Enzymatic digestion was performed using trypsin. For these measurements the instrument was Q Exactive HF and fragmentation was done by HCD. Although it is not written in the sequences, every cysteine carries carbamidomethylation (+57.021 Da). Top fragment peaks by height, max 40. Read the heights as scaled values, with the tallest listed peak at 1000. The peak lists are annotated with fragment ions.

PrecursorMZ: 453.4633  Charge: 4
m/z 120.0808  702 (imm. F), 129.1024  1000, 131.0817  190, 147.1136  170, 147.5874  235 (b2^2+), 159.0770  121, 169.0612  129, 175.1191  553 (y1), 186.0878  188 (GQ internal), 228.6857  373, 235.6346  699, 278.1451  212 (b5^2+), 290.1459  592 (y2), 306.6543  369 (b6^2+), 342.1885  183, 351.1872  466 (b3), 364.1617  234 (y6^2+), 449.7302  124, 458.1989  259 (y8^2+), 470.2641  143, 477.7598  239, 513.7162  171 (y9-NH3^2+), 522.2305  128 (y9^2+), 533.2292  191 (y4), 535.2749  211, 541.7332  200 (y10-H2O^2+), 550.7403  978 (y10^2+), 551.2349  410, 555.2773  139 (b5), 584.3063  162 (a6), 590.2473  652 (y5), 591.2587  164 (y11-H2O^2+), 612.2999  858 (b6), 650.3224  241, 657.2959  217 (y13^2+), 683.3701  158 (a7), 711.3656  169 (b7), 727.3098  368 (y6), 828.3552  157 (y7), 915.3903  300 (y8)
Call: RHGFGGVGQSTHGQDDR (confident, 99%)
PTMs: none
Elemental formula: C73H111N29O26
Backbone bonds with an ion: 14 of 16
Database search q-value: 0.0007